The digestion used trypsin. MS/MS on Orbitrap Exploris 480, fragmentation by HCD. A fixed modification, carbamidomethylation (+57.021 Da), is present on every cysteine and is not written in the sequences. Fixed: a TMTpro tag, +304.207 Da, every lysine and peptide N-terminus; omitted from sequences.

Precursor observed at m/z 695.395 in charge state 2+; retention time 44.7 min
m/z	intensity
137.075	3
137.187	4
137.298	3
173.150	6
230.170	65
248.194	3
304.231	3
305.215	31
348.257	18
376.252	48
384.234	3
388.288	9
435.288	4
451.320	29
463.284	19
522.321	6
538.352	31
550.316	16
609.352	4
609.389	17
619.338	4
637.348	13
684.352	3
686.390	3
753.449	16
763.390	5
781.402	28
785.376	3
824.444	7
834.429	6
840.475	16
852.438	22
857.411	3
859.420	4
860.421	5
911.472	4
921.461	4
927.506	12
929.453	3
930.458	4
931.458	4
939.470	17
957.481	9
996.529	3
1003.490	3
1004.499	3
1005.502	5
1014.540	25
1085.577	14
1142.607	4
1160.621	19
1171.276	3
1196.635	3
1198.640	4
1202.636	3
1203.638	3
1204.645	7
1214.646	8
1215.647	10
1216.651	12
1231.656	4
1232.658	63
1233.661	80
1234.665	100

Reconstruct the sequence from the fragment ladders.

The precursor m/z of 695.395 at charge 2+ translates to a neutral mass of 1388.775 Da.

From a start of water plus a proton (19.018), the y ions read from the C-terminal end:
y1 451.320: +432.302 = K(+304.21)
y2 538.352: +87.032 = S
y3 609.389: +71.037 = A
y5 753.449: +144.060 = a gap consistent with G + S
y6 840.475: +87.026 = S
y7 927.506: +87.031 = S
y8 1014.540: +87.034 = S
Subtracting the last y ion from MH+: 375.24 = A with the terminal +304.21

b ions, from the N-terminus, starting at a proton (1.007):
b1 376.252: +375.245 = A with the terminal +304.21
b2 463.284: +87.032 = S
b3 550.316: +87.032 = S
b4 637.348: +87.032 = S
b6 781.402: +144.054 = a gap consistent with G + S
b7 852.438: +71.036 = A
b8 939.470: +87.032 = S
MH+ less water exceeds the last b ion by 432.30, corresponding to K(+304.21)

These singly charged ions give only part of the sequence: ASSS[144.054]ASK.

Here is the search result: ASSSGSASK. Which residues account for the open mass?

144.054 Da is GS, whose residues add up to 144.053.
Calculated mass 1388.776 Da; observed 1388.775 Da.

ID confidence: 0.99
Peaks accounted for:
| m/z | ion |
|---|---|
| 451.320 | y1 |
| 538.352 | y2 |
| 609.389 | y3 |
| 753.449 | y5 |
| 840.475 | y6 |
| 927.506 | y7 |
| 1014.540 | y8 |
| 376.252 | b1 |
| 463.284 | b2 |
| 550.316 | b3 |
| 637.348 | b4 |
| 781.402 | b6 |
| 852.438 | b7 |
| 939.470 | b8 |
| 996.529 | y8-H2O |
| 619.338 | b4-H2O |
| 763.390 | b6-H2O |
| 834.429 | b7-H2O |
| 921.461 | b8-H2O |
| 348.257 | a1 |
| 435.288 | a2 |
| 522.321 | a3 |
| 609.352 | a4 |
| 824.444 | a7 |
| 911.472 | a8 |
| 686.390 | precursor-H2O++ |
| 305.215 | cleaved tag |